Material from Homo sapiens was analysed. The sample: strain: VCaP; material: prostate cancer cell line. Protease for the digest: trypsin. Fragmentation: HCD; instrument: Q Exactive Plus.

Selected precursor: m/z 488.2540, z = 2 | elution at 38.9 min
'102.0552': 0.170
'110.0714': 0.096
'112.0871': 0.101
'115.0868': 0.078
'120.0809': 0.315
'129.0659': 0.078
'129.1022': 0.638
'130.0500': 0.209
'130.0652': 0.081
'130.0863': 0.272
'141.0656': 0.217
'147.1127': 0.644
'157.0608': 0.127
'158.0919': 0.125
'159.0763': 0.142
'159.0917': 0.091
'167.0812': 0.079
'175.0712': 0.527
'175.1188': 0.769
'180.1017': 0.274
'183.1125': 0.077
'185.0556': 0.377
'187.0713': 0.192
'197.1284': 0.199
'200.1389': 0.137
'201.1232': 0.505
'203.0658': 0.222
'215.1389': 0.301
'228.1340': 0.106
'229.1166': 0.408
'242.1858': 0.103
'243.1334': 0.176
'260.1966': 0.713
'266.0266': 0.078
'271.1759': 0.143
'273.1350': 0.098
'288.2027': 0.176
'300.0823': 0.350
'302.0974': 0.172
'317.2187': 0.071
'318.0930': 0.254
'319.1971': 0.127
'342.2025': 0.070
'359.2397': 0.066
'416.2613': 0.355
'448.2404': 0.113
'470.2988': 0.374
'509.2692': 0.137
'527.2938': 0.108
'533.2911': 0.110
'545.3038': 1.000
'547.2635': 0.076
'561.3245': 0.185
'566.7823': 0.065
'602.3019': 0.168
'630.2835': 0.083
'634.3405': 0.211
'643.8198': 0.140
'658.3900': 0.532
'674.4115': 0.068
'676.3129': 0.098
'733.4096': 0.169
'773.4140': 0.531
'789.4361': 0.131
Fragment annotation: 102.06 (imm(E)); 129.10 (y1-H2O); 130.09 (y1-NH3); 147.11 (y1); 159.08 (a2); 187.07 (b2); 200.14 (y2-H2O); 201.12 (y2-NH3); 302.10 (b3); 319.20 (y3); 448.24 (y4); 561.32 (y5); 674.41 (y6); 789.44 (y7)
Proposed peptide: ADDLIETAK (prob. 99%)
Modifications: none | Molecular formula: C41H70N10O17 | Calculated monoisotopic mass: 974.4920 Da | Mass error: +1.4 ppm | Backbone bonds with an ion: 6 of 8 | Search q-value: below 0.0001 | Protein match: Transmembrane protein 26 (TMEM26, Q6ZUK4) | Species: Homo sapiens | Residues whose order the peaks leave open: A1-D2, T7-A8
Another precursor seems to contribute: DSDIEQLR, charge 2, m/z 488.24; its peaks: 175.12 (y1); 203.07 (b2); 288.20 (y2); 318.09 (b3); 416.26 (y3); 545.30 (y4); 658.39 (y5); 773.41 (y6)